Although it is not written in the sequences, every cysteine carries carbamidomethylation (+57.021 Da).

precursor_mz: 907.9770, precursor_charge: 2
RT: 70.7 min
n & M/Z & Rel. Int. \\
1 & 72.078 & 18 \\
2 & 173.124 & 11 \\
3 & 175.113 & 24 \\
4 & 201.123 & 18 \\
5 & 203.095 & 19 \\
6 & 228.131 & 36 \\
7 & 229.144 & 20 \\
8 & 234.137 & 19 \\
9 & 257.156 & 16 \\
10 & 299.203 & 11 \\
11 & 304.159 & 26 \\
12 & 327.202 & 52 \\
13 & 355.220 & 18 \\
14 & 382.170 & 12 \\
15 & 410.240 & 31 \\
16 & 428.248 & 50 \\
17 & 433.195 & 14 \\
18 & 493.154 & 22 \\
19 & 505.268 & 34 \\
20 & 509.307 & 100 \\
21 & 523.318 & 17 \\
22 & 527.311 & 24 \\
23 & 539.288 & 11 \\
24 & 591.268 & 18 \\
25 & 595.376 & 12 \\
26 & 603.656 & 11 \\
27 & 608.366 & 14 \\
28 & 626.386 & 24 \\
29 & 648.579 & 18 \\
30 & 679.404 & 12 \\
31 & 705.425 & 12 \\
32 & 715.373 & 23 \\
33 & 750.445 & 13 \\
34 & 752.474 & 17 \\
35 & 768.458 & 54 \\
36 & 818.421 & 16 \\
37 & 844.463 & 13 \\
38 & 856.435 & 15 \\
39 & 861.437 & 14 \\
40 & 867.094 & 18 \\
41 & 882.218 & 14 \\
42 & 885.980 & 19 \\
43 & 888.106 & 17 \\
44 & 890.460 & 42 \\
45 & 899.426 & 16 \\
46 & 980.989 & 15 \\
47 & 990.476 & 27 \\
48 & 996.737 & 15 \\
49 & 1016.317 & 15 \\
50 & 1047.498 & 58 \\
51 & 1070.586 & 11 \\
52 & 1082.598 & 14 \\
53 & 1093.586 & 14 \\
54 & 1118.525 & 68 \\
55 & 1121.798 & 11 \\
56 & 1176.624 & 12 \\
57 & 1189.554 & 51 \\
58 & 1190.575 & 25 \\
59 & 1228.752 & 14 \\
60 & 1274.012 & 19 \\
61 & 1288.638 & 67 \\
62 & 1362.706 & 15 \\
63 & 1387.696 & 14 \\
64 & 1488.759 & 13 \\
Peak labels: y2 +ER (304.16), y7 (861.44), y8 +E (990.48), y9 +G (1047.50), y10 +A (1118.53), y11 +A (1189.55), y12 +V (1288.64), y13 +V (1387.70), y14 +T (1488.76), b2 +NL (228.13), b3 +V (327.20), b4 +T (428.25), b5 +V (527.31), b6 +V (626.39), b8 +AA (768.46), b4-18 (410.24), b5-18 (509.31), b6-18 (608.37), b7-18 (679.40), b8-18 (750.45), a3 (299.20), int VT (201.12)
Assignment: NLVTVVAAGEDLTVEER
Probability correct: 99%
Formula: C77H131N21O29; Precursor mass error: -1.5 ppm; Explained intensity: 52%; Protein: 14-3-3-like protein F (L484_017168, W9QVN7); Protein positions: 32-48; Neutral mass: 1813.939 Da; Peptide ends: one end was not made by the enzyme; Order not shown by the fragments: N1-L2, D11-E15, E16-R17

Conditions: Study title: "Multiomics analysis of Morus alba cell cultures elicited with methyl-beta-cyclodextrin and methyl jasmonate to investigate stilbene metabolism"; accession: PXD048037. Sampled organism(s): Morus alba. Experimental condition: material: suspension culture cells; extract: total protein, phenol extraction, tryptic digest. Digestion: trypsin. Measured on 6550 iFunnel Q-TOF LC/MS (CID).